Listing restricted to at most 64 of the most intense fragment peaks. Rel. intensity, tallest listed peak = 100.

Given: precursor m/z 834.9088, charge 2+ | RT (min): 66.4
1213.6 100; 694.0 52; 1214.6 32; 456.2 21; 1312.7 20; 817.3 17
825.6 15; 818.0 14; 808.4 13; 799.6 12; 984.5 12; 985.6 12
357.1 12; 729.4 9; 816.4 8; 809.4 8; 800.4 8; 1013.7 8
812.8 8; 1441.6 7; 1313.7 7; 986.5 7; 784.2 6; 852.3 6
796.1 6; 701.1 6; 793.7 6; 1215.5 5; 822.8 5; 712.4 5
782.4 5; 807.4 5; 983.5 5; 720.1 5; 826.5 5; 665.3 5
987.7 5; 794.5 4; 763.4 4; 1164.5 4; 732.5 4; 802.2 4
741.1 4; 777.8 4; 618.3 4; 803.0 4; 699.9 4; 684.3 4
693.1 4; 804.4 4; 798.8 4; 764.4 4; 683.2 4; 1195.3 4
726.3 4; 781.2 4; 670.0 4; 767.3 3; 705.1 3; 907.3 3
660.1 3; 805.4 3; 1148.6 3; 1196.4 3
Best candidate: NLEVPTYSFLEDNK (confidence 99%)
Modifications: none | Calculated mass: 1667.8043 Da | Precursor error: -0.7 ppm | Residues whose order the peaks leave open: P5-Y7, S8-F9, E11-K14
Assigned peaks:
- 618.3: y(5)
- 852.3: y(7)
- 1213.6: y(10)
- 1312.7: y(11)
- 1441.6: y(12)
- 777.8: y(13)^2
- 357.1: b(3)
- 456.2: b(4)
- 817.3: b(7)
- 1164.5: b(10)
- 825.6: p-H2O^2
- 1214.6: y(10) 13C
- 1313.7: y(11) 13C

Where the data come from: enzyme=trypsin. Method used for fragmentation: CID. Expect fragment mass errors of up to 0.5 m/z.